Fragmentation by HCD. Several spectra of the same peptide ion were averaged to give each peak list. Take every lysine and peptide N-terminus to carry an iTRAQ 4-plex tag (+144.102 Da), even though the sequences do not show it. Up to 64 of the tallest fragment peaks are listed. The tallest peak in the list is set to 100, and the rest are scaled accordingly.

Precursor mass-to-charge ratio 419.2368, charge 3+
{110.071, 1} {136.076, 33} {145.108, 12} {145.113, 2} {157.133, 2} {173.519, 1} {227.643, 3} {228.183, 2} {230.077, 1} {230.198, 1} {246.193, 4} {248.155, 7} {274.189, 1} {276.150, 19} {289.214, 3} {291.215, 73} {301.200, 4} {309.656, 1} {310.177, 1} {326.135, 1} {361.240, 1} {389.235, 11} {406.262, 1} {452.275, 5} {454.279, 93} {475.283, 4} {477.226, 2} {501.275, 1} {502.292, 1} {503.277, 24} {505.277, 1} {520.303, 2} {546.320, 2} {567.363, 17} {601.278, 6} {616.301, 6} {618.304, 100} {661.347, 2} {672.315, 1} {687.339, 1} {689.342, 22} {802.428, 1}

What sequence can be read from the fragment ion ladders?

Charge 3+ and m/z 419.2368 put the neutral mass of the precursor at 1254.689 Da.

y ladder, starting at 19.018 for water plus a proton, read from the C-terminus:
y1 291.215: +272.197 = K(+144.10)
y2 454.279: +163.064 = Y
y3 567.363: +113.084 = L/I
Spacing between the final y ion and MH+: 688.33 = an open gap

Here is the b series, read from the N-terminus and starting from a proton (1.007):
b1 276.150: +275.143 = M with the terminal +144.10
b2 389.235: +113.085 = L/I
b3 503.277: +114.042 = N
b4 618.304: +115.027 = D
b5 689.342: +71.038 = A
b6 802.428: +113.086 = L/I
How far from the last b ion to MH+ minus water? 435.26 = a gap that could be K(+144.10) + Y

The peptide that matches is MLNDALYK, with a calculated mass of 1254.689 Da. The ladders do not distinguish L from I.

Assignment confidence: 0.99
Annotated peaks: 291.215 -> y1 | 454.279 -> y2 | 227.643 -> y2(2+) | 567.363 -> y3 | 276.150 -> b1 | 389.235 -> b2 | 503.277 -> b3 | 618.304 -> b4 | 689.342 -> b5 | 802.428 -> b6 | 274.189 -> y1-NH3 | 601.278 -> b4-NH3 | 672.315 -> b5-NH3 | 248.155 -> a1 | 361.240 -> a2 | 475.283 -> a3 | 661.347 -> a5 | 230.077 -> int(ND) | 136.076 -> imm Y | 145.108 -> tag ion